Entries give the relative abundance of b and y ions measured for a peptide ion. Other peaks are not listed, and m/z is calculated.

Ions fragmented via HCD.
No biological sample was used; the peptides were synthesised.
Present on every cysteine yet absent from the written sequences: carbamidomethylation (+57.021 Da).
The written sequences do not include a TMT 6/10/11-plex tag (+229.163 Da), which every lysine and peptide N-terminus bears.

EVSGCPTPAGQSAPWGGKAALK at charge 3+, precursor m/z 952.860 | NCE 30
359.213   17 "b1"
376.276   38 "y1"
458.281   18 "b2"
489.360   9 "y2"
494.850   3 "y5²⁺"
523.360   4 "y6²⁺"
545.313   14 "b3"
551.871   13 "y7²⁺"
560.397   8 "y3"
602.335   9 "b4"
631.434   9 "y4"
693.437   100 "y9²⁺"
728.956   22 "y10²⁺"
762.365   54 "b5"
772.472   17 "y11²⁺"
836.501   10 "y12²⁺"
865.012   14 "y13²⁺"
900.530   3 "y14²⁺"
949.057   55 "y15²⁺"
960.466   69 "b7"
999.580   5 "y16²⁺"
1045.713   8 "y6"
1048.107   40 "y17²⁺"
1102.735   15 "y7"
1113.573   9 "b18²⁺"
1128.556   20 "b9"
1149.091   8 "b19²⁺"
1156.633   15 "y19²⁺"
1184.610   8 "b20²⁺"
1185.577   13 "b10"
1200.149   15 "y20²⁺"
1241.152   11 "b21²⁺"
1249.683   8 "y21²⁺"
1288.814   4 "y8"
1313.636   9 "b11"
1385.867   55 "y9"
1400.668   6 "b12"
1456.904   4 "y10"
1471.705   23 "b13"
1543.936   6 "y11"

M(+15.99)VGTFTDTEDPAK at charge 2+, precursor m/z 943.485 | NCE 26
376.276   8 "y1"
377.206   7 "b1"
476.274   5 "b2"
533.295   2 "b3"
544.366   100 "y3"
634.343   2 "b4"
659.393   4 "y4"
781.412   2 "b5"
882.459   1 "b6"
889.483   10 "y6"
997.486   5 "b7"
1004.510   1 "y7"
1105.557   1 "y8"
1342.603   10 "b10"

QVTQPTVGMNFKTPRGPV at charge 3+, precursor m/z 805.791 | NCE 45
120.081   5 "imm(F)"
215.139   12 "y2"
272.160   4 "y3"
358.229   100 "b1"
457.297   50 "b2"
525.314   23 "y5"
558.345   37 "b3"
626.362   7 "y6"
686.403   51 "b4"
865.485   5 "y14²⁺"
884.504   6 "b6"
983.620   4 "y7"
1130.688   3 "y8"
1244.731   3 "y9"
1432.793   9 "y11"
1531.862   3 "y12"
1729.962   3 "y14"

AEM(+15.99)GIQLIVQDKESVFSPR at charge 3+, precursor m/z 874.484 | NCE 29
272.172   14 "y2"
301.207   14 "b1"
430.250   29 "b2"
589.840   100 "y8²⁺"
692.373   29 "y6"
711.383   14 "y10²⁺"
988.534   14 "b7"
1200.686   43 "b9"
1520.827   14 "y11"

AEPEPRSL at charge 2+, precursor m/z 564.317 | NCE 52
132.102   8 "y1"
219.134   8 "y2"
301.207   63 "b1"
375.235   5 "y3"
430.250   100 "b2"
455.253   29 "b6²⁺"
472.288   63 "y4"
527.303   15 "b3"
656.345   17 "b4"
698.383   9 "y6"

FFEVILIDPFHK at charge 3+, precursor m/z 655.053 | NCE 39
257.171   92 "y2²⁺"
330.705   27 "y3²⁺"
376.276   83 "y1"
377.239   12 "b1"
379.232   68 "y4²⁺"
436.745   15 "y5²⁺"
493.287   4 "y6²⁺"
513.335   80 "y2"
524.307   10 "b2"
549.829   3 "y7²⁺"
653.350   59 "b3"
660.403   24 "y3"
752.418   100 "b4"
757.456   71 "y4"
865.502   73 "b5"
872.483   17 "y5"
978.586   31 "b6"
985.567   5 "y6"
1091.670   4 "b7"
1098.651   3 "y7"
1206.697   12 "b8"

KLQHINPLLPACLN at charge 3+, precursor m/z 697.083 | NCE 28
133.061   5 "y1"
246.145   7 "y2"
406.175   4 "y3"
483.318   1 "b4²⁺"
539.860   4 "b5²⁺"
574.265   19 "y5"
596.882   17 "b6²⁺"
645.408   3 "b7²⁺"
687.349   1 "y6"
701.950   34 "b8²⁺"
758.492   100 "b9²⁺"
807.019   1 "b10²⁺"
842.537   10 "b11²⁺"
922.553   5 "b12²⁺"

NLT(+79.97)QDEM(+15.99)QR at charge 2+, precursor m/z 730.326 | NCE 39
175.119   62 "y1"
303.178   24 "y2"
344.213   100 "b1"
450.213   9 "y3"
457.297   45 "b2"
579.255   25 "y4"
638.311   1 "b3"
694.282   2 "y5"
822.341   6 "y6"
881.397   7 "b5"
1010.439   4 "b6"